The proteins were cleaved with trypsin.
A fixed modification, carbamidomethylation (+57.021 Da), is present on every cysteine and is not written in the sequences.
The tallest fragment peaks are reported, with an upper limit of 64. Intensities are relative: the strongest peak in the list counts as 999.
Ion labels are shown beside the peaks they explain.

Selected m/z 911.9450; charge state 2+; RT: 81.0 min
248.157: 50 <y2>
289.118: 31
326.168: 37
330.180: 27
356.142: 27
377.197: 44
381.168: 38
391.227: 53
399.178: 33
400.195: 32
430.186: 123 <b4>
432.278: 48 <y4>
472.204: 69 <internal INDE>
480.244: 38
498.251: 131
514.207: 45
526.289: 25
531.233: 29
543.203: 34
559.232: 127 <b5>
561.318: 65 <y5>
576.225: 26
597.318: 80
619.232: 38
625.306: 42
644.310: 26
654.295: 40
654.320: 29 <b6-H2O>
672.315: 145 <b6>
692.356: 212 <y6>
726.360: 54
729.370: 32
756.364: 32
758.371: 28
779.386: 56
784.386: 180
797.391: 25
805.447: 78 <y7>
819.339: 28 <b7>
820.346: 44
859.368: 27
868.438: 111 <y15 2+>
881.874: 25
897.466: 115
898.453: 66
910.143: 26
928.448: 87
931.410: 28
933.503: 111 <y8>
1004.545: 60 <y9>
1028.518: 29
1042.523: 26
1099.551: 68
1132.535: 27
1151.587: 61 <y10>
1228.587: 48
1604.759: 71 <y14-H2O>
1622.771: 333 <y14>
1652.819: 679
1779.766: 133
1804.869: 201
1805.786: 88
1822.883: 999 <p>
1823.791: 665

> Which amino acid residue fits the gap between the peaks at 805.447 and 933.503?
Between the peaks lies a gap of 128.056, matching glutamine (Q), for which the residue mass is 128.059.

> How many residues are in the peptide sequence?
A total of 16 residues.

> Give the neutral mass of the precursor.
It is 1821.875 Da, since (m/z − 1.00728) × 2 gives that value.

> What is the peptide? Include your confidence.
1. SINDEIM[Oxidation]AQIMEAITK - 0.99

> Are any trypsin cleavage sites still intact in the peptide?
None were missed.